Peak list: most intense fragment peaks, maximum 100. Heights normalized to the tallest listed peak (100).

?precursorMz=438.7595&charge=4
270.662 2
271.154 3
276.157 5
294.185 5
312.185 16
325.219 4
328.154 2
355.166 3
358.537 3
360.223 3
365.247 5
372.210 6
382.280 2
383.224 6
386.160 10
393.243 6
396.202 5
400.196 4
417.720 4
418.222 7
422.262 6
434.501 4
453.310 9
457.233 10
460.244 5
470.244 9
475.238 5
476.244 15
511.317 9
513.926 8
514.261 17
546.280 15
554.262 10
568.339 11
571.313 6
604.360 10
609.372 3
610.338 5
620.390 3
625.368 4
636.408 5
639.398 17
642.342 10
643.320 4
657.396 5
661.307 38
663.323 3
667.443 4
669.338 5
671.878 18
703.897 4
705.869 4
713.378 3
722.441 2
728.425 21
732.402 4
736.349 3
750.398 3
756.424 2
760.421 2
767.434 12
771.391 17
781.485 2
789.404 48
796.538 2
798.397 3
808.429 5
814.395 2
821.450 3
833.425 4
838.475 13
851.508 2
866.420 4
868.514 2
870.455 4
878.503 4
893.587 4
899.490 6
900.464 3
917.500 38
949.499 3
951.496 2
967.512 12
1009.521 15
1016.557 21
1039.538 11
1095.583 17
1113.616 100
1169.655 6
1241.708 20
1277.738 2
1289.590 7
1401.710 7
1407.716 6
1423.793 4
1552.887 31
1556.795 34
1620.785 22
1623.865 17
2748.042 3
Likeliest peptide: KAPLTKPVKKDAQAEK
ID confidence: very strong, 99%
Cleavages seen: 12 of 15
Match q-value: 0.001
Taxon: Rattus norvegicus
Neutral mass: 1751.009 Da
Residues whose order the peaks leave open: K1-A2, Q13-A14, E15-K16
Interpreted peaks: 276.157 [y2+], 312.185 [PLT internal], 325.219 [KPV internal], 360.223 [b7-NH3++], 383.224 [APLT internal], 386.160 [DAQA internal], 393.243 [b4-NH3+], 434.501 [prec-NH3++++], 453.310 [KPVK internal], 457.233 [y4-H2O+], 475.238 [y4+], 511.317 [b5+], 546.280 [y5+], 568.339 [PVKKD internal], 636.408 [PLTKPV internal], 639.398 [b6+], 661.307 [y6+], 671.878 [y12++], 728.425 [y13++], 771.391 [y7-H2O+], 789.404 [y7+], 899.490 [y8-H2O+], 900.464 [y8-NH3+], 917.500 [y8+], 1016.557 [y9+], 1095.583 [y10-H2O+], 1113.616 [y10+], 1241.708 [y11+], 1552.887 [y14+]

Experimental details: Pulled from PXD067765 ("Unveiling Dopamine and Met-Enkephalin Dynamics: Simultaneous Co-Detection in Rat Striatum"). The sample comes from Rattus norvegicus. Experimental condition: material: striatal slice releasate; extract: C18 microbead capture. Proteolytic digestion was not part of the sample preparation. Instrument | timsTOF Pro 2.